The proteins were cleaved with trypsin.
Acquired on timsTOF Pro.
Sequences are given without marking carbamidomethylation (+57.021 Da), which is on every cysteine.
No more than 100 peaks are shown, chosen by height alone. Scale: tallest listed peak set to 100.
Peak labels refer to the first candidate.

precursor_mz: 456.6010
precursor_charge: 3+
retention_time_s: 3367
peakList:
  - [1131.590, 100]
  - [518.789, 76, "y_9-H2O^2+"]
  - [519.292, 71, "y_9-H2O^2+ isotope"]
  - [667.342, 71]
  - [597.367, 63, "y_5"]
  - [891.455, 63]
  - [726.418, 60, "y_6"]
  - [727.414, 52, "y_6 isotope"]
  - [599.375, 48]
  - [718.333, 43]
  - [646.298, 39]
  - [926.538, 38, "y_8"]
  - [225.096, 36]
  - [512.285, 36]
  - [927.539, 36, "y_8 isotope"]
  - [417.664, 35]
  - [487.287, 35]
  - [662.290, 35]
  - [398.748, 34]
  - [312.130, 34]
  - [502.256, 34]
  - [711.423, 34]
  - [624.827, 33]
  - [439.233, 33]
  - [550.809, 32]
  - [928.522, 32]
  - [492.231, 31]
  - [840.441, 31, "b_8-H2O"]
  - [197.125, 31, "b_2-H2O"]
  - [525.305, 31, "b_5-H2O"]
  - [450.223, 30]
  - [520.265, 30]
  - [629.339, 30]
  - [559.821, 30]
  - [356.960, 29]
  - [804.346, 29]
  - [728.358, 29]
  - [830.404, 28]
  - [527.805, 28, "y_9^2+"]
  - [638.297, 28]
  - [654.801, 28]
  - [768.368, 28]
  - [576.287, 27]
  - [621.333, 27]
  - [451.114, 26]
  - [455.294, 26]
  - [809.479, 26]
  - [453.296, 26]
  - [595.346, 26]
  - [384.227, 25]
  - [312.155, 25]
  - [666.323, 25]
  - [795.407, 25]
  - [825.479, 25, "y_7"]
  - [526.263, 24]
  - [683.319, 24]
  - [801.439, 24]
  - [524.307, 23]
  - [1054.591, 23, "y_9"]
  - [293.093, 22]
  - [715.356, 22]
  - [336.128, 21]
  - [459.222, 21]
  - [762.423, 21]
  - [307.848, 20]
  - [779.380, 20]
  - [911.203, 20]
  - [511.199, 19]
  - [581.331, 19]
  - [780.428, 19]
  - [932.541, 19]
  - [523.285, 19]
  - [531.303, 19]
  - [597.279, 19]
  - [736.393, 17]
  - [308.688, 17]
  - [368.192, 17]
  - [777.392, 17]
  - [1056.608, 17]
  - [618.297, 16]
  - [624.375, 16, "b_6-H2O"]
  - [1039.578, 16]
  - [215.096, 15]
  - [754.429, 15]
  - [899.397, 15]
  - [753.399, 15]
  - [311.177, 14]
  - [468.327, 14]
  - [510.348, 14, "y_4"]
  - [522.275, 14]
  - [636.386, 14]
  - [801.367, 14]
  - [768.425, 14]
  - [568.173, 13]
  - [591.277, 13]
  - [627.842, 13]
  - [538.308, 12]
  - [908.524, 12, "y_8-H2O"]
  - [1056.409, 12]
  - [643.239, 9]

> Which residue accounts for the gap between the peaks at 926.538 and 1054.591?
The step is 128.053; glutamine (Q) has residue mass 128.059 and matches it.

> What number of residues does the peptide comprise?
12 amino acid residues.

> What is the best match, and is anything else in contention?
LTVQTVESHLIK
P(correct): 99%
Alternative assignments: n/a

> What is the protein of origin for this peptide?
Helix-turn-helix domain-containing protein (SAMN05444388_108178, A0A1M5RKF6), residues 691 to 702.

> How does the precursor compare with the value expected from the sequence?
Calc. m/z 456.6013, error -0.6 ppm.

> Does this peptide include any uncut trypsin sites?
No.